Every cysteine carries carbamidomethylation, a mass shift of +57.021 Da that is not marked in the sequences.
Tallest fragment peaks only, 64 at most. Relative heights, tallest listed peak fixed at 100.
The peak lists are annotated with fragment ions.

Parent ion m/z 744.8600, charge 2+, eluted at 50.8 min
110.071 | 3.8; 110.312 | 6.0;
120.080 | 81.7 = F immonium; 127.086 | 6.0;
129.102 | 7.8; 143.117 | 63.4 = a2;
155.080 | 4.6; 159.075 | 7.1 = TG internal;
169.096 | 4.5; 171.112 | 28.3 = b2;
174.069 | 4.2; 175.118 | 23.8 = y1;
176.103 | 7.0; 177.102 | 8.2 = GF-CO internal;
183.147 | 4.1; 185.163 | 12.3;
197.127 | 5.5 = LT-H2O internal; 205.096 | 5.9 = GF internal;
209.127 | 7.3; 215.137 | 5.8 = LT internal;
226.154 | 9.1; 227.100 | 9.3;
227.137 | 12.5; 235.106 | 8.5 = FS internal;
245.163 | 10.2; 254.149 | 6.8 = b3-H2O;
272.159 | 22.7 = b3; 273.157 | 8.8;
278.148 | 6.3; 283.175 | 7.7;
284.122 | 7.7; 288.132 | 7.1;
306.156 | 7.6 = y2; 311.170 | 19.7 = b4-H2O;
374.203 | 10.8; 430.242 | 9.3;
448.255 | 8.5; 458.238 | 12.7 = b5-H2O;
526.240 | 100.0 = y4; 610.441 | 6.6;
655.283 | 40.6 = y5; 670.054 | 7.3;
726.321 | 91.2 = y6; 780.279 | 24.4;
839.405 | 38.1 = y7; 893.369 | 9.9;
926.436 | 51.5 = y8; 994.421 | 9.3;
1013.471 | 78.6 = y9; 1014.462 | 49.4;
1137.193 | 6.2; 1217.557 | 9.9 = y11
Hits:
1. GLTGFSSLAEGYMR, confident
Elemental formula: C65H101N17O21S | Error: -1.6 ppm | Backbone bonds with an ion: 10 of 13 | Protein: Protein FAM221A (FAM221A, A4D161) | Protein positions: 193-206 | Organism: Homo sapiens

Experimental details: Sample organism: Homo sapiens. Fragmentation method: HCD.